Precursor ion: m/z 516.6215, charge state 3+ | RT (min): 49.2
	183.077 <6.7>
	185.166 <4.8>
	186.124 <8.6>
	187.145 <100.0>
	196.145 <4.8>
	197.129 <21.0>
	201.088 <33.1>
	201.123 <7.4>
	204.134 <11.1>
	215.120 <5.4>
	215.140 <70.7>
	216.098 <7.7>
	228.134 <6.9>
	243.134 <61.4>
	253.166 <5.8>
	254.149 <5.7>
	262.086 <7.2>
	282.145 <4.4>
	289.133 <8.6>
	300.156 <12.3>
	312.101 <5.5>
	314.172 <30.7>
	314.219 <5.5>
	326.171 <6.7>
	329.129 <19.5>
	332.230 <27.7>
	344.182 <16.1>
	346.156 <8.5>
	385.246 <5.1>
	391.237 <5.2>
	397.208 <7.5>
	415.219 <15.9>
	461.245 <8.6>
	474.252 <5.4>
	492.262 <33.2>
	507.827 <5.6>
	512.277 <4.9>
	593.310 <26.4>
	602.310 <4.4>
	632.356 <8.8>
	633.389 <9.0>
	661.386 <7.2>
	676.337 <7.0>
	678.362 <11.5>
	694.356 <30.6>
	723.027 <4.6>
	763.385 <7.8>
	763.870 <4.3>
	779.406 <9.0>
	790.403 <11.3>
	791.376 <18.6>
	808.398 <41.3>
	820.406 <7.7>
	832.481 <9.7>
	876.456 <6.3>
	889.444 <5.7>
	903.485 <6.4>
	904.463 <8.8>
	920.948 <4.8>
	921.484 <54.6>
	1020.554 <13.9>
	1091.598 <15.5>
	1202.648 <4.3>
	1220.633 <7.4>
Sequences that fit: {"ITLEAVLNTTC[Carbamidomethyl]KK[Carbamidomethyl]": "35%", "ITLEAVLNTTC[Carbamidomethyl]K[Carbamidomethyl]K": "35%"}
Fragment ions, assuming the first: 183.077 [EA-H2O internal], 186.124 [y1-H2O+], 187.145 [a2+], 197.129 [b2-H2O+], 201.088 [EA internal], 204.134 [y1+], 215.140 [b2+], 216.098 [NT internal], 228.134 [LN internal], 243.134 [LE internal], 262.086 [TC[Carbamidomethyl] internal], 282.145 [EAV-H2O internal], 289.133 [C[Carbamidomethyl]K internal], 300.156 [EAV internal], 314.172 [LEA internal], 314.219 [y2-H2O+], 326.171 [TLE-H2O internal], 332.230 [y2+], 344.182 [TLE internal], 415.219 [TLEA internal], 461.245 [y7++], 474.252 [y3-H2O+], 492.262 [y3+], 593.310 [y4+], 602.310 [y10-NH3++], 694.356 [y5+], 791.376 [y6-NH3+], 808.398 [y6+], 904.463 [y7-NH3+], 921.484 [y7+], 1020.554 [y8+], 1091.598 [y9+], 1220.633 [y10+]

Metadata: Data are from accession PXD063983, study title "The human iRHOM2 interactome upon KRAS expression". The sample material stems from Homo sapiens. Conditions of this sample: material: cells (anti-HA immunoprecipitate); genotype: HA-iRhom2 wild type; treatment: KRAS G12V expression; medium: DMEM high glucose with 10% FBS; extract: anti-HA pull-down, on-bead tryptic digest. Digestion of the proteins employed trypsin. Instrument and fragmentation method: Q Exactive, HCD.